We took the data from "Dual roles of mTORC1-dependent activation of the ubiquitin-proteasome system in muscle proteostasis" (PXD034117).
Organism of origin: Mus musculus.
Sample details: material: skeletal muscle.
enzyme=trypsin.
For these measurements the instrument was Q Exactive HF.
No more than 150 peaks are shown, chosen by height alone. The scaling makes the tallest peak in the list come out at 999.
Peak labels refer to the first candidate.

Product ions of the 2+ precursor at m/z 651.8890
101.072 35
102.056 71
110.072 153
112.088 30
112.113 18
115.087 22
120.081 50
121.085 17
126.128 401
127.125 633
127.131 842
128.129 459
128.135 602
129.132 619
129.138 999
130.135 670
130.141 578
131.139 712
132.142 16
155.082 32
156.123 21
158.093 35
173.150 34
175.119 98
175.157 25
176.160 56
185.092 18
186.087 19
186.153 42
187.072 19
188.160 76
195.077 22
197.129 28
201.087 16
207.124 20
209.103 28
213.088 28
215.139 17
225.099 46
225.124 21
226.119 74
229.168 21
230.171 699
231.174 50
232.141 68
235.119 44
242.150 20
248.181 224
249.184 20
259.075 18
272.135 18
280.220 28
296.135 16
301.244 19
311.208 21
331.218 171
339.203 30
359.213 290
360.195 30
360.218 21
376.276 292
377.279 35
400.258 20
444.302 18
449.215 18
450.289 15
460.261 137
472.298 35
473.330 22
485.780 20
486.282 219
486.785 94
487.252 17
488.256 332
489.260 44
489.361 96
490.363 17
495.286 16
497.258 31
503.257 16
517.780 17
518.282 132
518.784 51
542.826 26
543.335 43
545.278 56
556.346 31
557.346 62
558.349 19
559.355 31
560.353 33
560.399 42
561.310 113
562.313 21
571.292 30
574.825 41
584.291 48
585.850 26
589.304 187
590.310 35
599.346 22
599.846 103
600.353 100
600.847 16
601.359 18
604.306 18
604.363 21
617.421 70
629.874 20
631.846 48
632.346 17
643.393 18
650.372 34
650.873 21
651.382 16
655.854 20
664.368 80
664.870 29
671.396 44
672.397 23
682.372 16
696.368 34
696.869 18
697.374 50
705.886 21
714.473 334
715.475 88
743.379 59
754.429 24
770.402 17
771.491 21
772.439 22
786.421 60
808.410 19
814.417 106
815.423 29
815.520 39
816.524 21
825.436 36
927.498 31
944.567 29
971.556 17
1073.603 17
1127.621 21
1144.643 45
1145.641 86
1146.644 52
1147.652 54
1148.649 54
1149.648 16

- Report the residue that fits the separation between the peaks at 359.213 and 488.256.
  The two peaks differ by 129.043; this matches glutamate (E), residue mass 129.043.

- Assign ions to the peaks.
  376.276: y1 +K(tmt), 489.361: y2 +L, 560.399: y3 +A, 617.421: y4 +G, 714.473: y5 +P, 815.520: y6 +T, 944.567: y7 +E, 359.213: b1 +(tmt)-E, 488.256: b2 +E, 589.304: b3 +T, 743.379: b5 +PG, 814.417: b6 +A, 927.498: b7 +L, 571.292: b3-18, 331.218: a1, 460.261: a2, 561.310: a3, 786.421: a6, 226.119: int PGA, 242.150: int GAL, 339.203: int PGAL, 102.056: imm(E), 230.171: cleaved tag, 126.128: reporter, 127.125: reporter, 127.131: reporter, 128.129: reporter, 128.135: reporter, 129.132: reporter, 129.138: reporter, 130.135: reporter, 130.141: reporter, 131.139: reporter, 132.142: reporter+i, 231.174: cleaved tag+i, 360.218: b1+i, 377.279: y1+i, 489.260: b2+i, 490.363: y2+i, 562.313: a3+i, 590.310: b3+i, 715.475: y5+i, 815.423: b6+i, 816.524: y6+i

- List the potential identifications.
  (tmt)-EETPGALK(tmt) - confident
Looks chimeric with: (tmt)-K(tmt)M(ox)EGDLNEM(ox)EIQLSHANR, 4+, precursor 652.09. Ions: 175.119: y1, 497.258: y4, 584.291: y5, 697.374: y6, 825.436: y7, 1148.649: b6